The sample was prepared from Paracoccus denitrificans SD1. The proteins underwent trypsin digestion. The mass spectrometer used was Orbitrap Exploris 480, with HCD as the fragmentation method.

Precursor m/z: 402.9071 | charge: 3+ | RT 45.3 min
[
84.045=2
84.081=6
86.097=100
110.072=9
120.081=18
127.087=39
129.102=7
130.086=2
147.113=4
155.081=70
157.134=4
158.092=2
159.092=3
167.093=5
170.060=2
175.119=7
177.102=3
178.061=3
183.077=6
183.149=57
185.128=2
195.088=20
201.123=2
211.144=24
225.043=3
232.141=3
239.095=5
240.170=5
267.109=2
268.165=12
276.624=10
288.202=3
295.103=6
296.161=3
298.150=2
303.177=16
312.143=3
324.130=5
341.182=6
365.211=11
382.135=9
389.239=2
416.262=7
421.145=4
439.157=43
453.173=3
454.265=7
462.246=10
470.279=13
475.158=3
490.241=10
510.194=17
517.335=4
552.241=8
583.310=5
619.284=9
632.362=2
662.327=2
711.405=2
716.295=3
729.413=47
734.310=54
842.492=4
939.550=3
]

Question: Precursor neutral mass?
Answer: The expression (m/z − 1.00728) × 3 evaluates to 1205.699 Da.

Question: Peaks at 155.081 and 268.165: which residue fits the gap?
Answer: Gap of 113.084 observed, consistent with residue mass 113.084 for leucine or isoleucine (L/I).

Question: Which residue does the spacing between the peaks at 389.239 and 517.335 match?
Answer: The residue matching the gap of 128.096 is lysine (K), residue mass 128.095.

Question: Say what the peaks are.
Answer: {"immonium L/I": 86.10, "b2": 155.08, "int(PI-CO)": 183.15, "y6": 729.41, "a2": 127.09, "int(PI)": 211.14, "y8²⁺": 470.28, "b3": 268.17, "int(LPN(deam)K)": 454.27, "y1-H2O": 129.10, "int(PN(deam)K)": 341.18, "immonium K-NH3": 84.08, "a3": 240.17, "int(PN(deam)KIE)": 583.31, "y7": 842.49, "y1": 147.11, "y4": 517.34, "y8": 939.55, "y3": 389.24, "y5": 632.36, "immonium E-H2O": 84.05, "y1-NH3": 130.09, "y6-H2O": 711.41}

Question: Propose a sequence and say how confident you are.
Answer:
- GPIPLPN(deam)KIEK [very strong]

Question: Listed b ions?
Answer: b2 and b3.

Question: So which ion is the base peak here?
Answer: mz=86.097; ion=immonium L/I; description=the immonium ion of leucine or isoleucine

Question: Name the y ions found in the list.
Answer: y1, y3, y4, y5, y6, y7 and y8.